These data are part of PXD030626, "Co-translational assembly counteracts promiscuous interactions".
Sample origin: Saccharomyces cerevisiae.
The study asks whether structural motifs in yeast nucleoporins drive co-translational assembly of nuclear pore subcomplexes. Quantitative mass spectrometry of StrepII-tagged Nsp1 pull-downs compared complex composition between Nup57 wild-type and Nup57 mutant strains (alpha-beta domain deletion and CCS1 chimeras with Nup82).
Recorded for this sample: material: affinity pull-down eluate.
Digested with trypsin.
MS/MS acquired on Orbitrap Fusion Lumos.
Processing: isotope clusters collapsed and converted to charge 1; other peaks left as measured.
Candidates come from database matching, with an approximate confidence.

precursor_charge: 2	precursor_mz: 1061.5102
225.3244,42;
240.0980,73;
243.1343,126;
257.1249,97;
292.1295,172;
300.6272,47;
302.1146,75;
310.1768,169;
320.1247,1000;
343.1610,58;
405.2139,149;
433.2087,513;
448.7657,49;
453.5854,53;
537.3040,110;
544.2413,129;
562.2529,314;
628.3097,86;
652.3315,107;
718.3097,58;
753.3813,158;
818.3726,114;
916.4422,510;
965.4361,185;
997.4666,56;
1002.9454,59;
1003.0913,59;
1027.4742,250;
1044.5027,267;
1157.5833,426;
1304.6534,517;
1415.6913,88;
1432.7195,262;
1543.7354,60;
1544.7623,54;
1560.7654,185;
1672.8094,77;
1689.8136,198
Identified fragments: 310.18 y2, 537.30 y4, 652.33 y5, 753.38 y6, 916.44 y7, 1044.50 y8, 1157.58 y9, 1304.65 y10, 1432.72 y11, 1560.77 y12, 1689.81 y13, 320.12 b2, 433.21 b3, 562.25 b4, 818.37 b6, 965.44 b7, 1027.47 y8-NH3, 1415.69 y11-NH3, 1543.74 y12-NH3, 302.11 b2-H2O, 544.24 b4-H2O, 292.13 a2, 405.21 a3, 243.13 internal LE, 257.12 internal QQ, 343.16 internal DNL
Suggested sequence: (+27.99)-QYLEQQFLQYTDNLYK, high
Modifications: formylation on the N-terminus
Calculated monoisotopic mass: 2121.0055 Da
Protein: Nucleoporin NIC96 (NIC96, P34077)
Position in protein: 276-291
Taxon: Saccharomyces cerevisiae
Measured neutral mass: 2121.006 Da